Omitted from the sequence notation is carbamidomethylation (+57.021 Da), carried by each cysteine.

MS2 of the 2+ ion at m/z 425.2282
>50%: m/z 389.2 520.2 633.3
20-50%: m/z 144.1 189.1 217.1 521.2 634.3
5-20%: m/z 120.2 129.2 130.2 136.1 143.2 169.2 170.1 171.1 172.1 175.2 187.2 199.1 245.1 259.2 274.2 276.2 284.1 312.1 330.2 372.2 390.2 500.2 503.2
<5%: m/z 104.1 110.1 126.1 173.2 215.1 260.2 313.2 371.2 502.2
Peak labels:
  520.2 y4
  633.3 y5
  389.2 y3
  189.1 y1 or a2
  217.1 b2
  521.2 y4 iso1
  634.3 y5 iso1
  312.1 b3-H2O
  259.2 y2-NH3
  276.2 y2
  199.1 b2-H2O
  390.2 y3 iso1
  172.1 y1-NH3
  171.1 y1-H2O
  372.2 y3-NH3
  330.2 b3
  503.2 y4-NH3
  104.1 immonium M
  371.2 y3-H2O
  502.2 y4-H2O
Call: DTLMISR(me) [90%]
PTMs: methylation on R7; Chemical formula: C35H64N10O12S; Calculated mass: 848.4426 Da; Precursor error: -0.9 ppm; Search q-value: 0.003

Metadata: Sampled organism(s): Homo sapiens. Pilot clinical proteomics study testing whether proteins measured in residual ThinPrep cervical cytology samples (notably MCM3 and EVPL) can discriminate women with no lesion (NILM), ASC-US and low-grade lesion or worse (≥LSIL). These runs are the label-free DDA shotgun analyses of individual patient ThinPrep samples, measured in monthly batches on two Orbitrap instruments; targeted PRM was used for quantification. Conditions of this sample: material: cervical cytology cells (ThinPrep liquid-based sample); method: Orbitrap Fusion Lumos, DDA. The proteins had been digested by trypsin. Fragment tolerance: 0.5 m/z.